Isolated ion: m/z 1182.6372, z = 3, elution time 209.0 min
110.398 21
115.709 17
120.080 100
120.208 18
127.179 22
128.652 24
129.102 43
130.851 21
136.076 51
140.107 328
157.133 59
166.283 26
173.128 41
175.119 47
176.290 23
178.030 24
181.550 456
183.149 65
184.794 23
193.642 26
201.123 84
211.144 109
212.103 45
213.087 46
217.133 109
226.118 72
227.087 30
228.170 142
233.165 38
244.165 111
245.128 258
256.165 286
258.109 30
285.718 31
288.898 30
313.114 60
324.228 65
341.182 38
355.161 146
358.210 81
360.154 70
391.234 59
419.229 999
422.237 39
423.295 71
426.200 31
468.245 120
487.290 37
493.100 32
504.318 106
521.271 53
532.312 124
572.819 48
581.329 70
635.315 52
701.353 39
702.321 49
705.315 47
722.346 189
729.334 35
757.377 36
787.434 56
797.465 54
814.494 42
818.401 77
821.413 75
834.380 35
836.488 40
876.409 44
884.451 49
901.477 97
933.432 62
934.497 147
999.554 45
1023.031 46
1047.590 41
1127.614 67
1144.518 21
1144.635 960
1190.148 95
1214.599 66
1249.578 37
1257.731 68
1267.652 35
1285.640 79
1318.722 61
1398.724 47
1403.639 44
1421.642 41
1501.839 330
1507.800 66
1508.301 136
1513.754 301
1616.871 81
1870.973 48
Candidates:
1. K(prop)AYLPQELLGKEGFDALDPFIPILVSNYNPK (fairly confident)
Calculated monoisotopic mass: 3544.8858 Da; Precursor mass error: +1.1 ppm; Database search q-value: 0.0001; Protein match: Small ribosomal subunit protein mS29 (DAP3, P51398); Order taken from the database: K1-A2, P5-L8, L9-L17, P19-I21, P30-K31
Assigned peaks: 419.229 (b3); 1144.635 (y10); 1501.839 (y13); 256.165 (b2); 245.128 (int PF); 722.346 (y6); 934.497 (y8); 355.161 (int PQE); 228.170 (a2); 1508.301 (y27++ isotope); 532.312 (b4); 468.245 (int LPQE); 244.165 (y2); 217.133 (int PF-CO); 211.144 (int LP); 504.318 (a4); 120.080 (Imm-F); 1616.871 (y14); 358.210 (y3); 821.413 (y7); 226.118 (int PQ); 423.295 (int PILV); 581.329 (int PQELL); 360.154 (int DPF); 1127.614 (y10-NH3); 1507.800 (y27++); 183.149 (int LP-CO); 324.228 (int IPI); 391.234 (a3); 157.133 (a1); 521.271 (y4); 635.315 (y5); 136.076 (Imm-Y); 572.819 (y10++); 705.315 (y6-NH3); 213.087 (int DP); 1023.031 (b18++); 212.103 (int NP); 999.554 (b8); 129.102 (y1-H2O); 1047.590 (y9); 341.182 (y3-NH3); 258.109 (int QE)

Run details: Organisms in this study: Escherichia coli and Homo sapiens. Experimental condition: strain: A549; material: cells; treatment: 4% formaldehyde fixation; dose: 1 mM labeling reagent; time: 30 min labeling; medium: Ham's F-12K with 10% FBS. The protease here was trypsin. Run on Orbitrap Eclipse, fragmented with HCD.